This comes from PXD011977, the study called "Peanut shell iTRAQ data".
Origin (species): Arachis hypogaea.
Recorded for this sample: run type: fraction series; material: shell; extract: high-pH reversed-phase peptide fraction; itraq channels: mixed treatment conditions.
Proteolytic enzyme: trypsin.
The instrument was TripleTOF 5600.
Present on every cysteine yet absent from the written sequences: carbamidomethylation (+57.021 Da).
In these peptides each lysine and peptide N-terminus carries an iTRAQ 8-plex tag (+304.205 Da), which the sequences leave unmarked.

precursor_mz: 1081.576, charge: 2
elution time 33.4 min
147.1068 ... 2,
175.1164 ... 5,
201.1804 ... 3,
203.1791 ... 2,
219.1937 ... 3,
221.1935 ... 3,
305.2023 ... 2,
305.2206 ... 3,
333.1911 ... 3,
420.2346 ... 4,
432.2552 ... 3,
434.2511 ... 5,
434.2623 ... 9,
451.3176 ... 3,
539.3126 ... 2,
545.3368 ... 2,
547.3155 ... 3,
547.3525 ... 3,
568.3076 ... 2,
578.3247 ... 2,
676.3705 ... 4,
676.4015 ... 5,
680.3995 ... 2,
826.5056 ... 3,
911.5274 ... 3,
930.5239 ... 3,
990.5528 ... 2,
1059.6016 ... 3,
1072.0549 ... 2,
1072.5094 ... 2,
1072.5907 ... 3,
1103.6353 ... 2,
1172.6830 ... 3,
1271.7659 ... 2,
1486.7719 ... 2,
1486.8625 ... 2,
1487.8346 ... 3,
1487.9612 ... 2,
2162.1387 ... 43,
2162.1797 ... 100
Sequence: EIEGGTVLESQAVLVASR (0.90)
Mods: only the fixed ones
Calculated monoisotopic mass: 2161.1897 Da
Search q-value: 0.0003
Neutral mass: 2161.137 Da
Order not shown by the fragments: I2-E3, G4-V7, S10-V13, A16-S17
Fragment matches: precursor+ at 2162.1797, b1+ at 434.2511, y1+ at 175.1164, b3+ at 676.3705, y9+ at 930.5239, y3+ at 333.1911, y11+ at 1172.6830, y4+ at 432.2552, precursor-H2O++ at 1072.5907, y11-NH3++ at 578.3247, b7+ at 990.5528, y5+ at 545.3368, b8+ at 1103.6353